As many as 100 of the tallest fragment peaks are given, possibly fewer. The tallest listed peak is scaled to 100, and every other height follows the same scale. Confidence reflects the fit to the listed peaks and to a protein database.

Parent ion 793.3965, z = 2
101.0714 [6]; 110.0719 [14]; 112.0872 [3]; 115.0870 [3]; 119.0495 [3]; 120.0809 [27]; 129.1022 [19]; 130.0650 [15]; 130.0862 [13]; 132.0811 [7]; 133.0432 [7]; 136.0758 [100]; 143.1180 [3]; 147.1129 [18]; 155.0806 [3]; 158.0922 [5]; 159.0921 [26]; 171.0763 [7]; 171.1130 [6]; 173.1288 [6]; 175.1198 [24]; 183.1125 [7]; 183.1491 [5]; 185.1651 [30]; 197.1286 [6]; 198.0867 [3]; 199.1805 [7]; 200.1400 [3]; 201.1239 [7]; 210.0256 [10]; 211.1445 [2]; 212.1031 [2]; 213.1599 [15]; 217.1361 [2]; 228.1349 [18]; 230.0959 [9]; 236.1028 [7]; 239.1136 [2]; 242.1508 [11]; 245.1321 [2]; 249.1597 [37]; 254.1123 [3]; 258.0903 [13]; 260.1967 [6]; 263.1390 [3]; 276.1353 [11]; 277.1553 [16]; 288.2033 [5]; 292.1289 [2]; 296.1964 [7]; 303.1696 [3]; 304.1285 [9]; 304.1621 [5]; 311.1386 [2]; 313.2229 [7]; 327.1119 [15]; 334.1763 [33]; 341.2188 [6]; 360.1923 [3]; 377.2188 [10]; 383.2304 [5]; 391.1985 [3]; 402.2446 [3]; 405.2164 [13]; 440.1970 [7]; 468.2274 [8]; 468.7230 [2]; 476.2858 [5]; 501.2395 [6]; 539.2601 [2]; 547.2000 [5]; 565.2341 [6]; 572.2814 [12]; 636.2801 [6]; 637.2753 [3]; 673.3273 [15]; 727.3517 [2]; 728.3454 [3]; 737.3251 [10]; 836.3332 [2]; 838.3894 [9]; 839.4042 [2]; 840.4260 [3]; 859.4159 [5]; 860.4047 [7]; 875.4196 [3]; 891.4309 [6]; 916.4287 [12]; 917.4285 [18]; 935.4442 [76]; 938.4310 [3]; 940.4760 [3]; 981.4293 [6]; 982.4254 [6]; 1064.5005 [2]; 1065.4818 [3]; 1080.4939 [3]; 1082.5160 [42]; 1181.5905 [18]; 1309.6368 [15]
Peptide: YLGAVFPGTMC[+57.0215]ITR (98%)
PTMs: carbamidomethylation on C11; Explained intensity: 51%; Bonds covered: 7 of 13; Protein's organism: Homo sapiens; Order not shown by the fragments: Y1-L2, G8-T13
What each peak is: 112.0872 = R-NH3 immonium, 120.0809 = F immonium, 133.0432 = C(cam) immonium, 136.0758 = Y immonium, 143.1180 = int. LG-CO, 155.0806 = int. PG, 158.0922 = y1-NH3, 171.1130 = int. LG, 175.1198 = y1, 228.1349 = int. GAV, 242.1508 = int. LGA, 249.1597 = a2, 277.1553 = b2, 334.1763 = b3, 341.2188 = int. LGAV, 377.2188 = a4, 405.2164 = b4, 468.2274 = y8^2, 547.2000 = int. PGTMC[+57.0215], 838.3894 = y7, 917.4285 = y8-H2O, 935.4442 = y8, 1064.5005 = y9-H2O, 1065.4818 = y9-NH3, 1082.5160 = y9, 1181.5905 = y10, 1309.6368 = y12

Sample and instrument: The sample was sourced from Homo sapiens. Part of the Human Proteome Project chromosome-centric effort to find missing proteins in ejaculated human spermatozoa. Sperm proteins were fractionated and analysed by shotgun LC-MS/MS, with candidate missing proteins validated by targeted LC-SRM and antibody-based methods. Sample details: material: ejaculated spermatozoa. Proteins were subjected to digestion with trypsin. Peptide fragmentation: HCD.